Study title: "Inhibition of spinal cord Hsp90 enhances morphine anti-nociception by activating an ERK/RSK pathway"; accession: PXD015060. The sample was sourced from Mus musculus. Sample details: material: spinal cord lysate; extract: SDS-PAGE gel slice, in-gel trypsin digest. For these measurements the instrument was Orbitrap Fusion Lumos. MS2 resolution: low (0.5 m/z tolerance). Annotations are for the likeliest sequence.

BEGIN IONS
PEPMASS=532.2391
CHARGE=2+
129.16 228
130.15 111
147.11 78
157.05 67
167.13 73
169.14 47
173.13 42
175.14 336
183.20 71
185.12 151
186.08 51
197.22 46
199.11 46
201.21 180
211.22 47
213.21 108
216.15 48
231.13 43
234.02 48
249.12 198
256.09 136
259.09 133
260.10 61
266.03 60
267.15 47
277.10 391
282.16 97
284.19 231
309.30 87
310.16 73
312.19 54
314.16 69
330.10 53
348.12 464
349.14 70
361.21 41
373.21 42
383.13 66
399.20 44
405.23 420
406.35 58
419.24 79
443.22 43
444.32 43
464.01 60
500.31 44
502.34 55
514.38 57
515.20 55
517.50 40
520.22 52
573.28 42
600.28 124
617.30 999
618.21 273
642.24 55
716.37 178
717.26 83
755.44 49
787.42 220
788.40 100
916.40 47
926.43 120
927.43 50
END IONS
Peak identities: y1 175.14 | y3 405.23 | y4 520.22 | y5 617.30 | y5 2+ 309.30 | y6 716.37 | y7 787.42 | y8 916.40 | b2 277.10 | b3 348.12 | y1-H2O 157.05 | y4-H2O 502.34 | y5-NH3 600.28 | b2-H2O 259.09 | b3-H2O 330.10 | a2 249.12 | a4 419.24 | y3 iso1 406.35 | y5 iso1 618.21 | y6 iso1 717.26 | y7 iso1 788.40
Best candidate: M[Oxidation]EAVPDTER
Probability correct: 0.99
Elemental formula: C42H70N12O18S | Error: -1.4 ppm | Cleavages seen: 7 of 8 | Source protein: (E3-independent) E2 ubiquitin-conjugating enzyme UBE2O (Ube2o, Q6ZPJ3) | Protein positions: 876-884 | Taxon: Mus musculus | Neutral mass: 1062.464 Da | Order not fixed by the main ion series: T7-E8